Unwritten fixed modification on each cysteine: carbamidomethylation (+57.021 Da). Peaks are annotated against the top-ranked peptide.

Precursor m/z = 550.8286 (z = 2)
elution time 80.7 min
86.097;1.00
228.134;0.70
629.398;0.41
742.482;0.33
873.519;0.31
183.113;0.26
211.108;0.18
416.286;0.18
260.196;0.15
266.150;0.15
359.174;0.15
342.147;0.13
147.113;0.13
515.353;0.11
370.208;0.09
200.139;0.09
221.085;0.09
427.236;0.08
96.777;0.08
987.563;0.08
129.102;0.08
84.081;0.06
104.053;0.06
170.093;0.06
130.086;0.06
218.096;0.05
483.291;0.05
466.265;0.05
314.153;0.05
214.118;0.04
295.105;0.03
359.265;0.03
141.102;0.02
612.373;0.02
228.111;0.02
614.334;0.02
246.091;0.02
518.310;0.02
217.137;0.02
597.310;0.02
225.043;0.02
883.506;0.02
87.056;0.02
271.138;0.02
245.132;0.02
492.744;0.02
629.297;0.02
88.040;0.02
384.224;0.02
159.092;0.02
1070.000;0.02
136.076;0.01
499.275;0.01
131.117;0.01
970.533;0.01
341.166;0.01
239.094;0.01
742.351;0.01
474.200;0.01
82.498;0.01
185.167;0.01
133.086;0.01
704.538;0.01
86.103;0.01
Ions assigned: 147.113 y1+, 260.196 y2+, 359.265 y3+, 416.286 y4+, 515.353 y5+, 629.398 y6+, 742.482 y7+, 873.519 y8+, 987.563 y9+, 228.134 b2+, 359.174 b3+, 129.102 y1-H2O+, 130.086 y1-NH3+, 612.373 y6-NH3+, 970.533 y9-NH3+, 211.108 b2-NH3+, 341.166 b3-H2O+, 342.147 b3-NH3+, 200.139 a2+, 214.118 internal NV, 217.137 internal ML-CO, 218.096 internal NM-CO, 245.132 internal ML, 246.091 internal NM, 271.138 internal NVG, 370.208 internal NVGV, 384.224 internal LNVG, 84.081 K-NH3 immonium, 86.097 L/I immonium, 87.056 N immonium, 104.053 M immonium
Interpretation: LNMLNVGVIK
Est. probability: 0.99
Modifications: none
Chemical formula: C49H89N13O13S
Mass error: +0.3 ppm
Matched intensity: 78%
Backbone bonds with an ion: 9 of 9
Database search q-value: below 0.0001
Source protein: UPF0435 protein YfkK (yfkK, O35019)
Organism: Bacillus subtilis
Precursor neutral mass: 1099.643 Da

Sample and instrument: The study's record names Escherichia coli and Bacillus subtilis subsp. subtilis 6051-HGW. Benchmark for protein-based stable isotope probing: Escherichia coli and Bacillus subtilis pure cultures were grown to saturation labeling with glucose in which 0 to 10% was replaced by single-carbon labeled 13C2 glucose (eight levels, triplicate cultures). Proteomes were measured to test algorithms estimating 13C content of peptides. Cell pellets lysed in SDS/DTT buffer at 95 °C, FASP tryptic digestion; 400-800 ng peptides on C18 precolumn and 50 cm PepMap C18 column, 140 min gradient, Q Exactive Plus, MS1 resolution 70,000, data-dependent MS/MS. The sample: strain: ATCC 6051; material: cells; medium: Bacillus minimal medium with glucose; treatment: glucose-2-13C labeling; dose: 0% 13C2 glucose (natural abundance). Proteins were cut into peptides with trypsin. Acquired on Q Exactive Plus with HCD.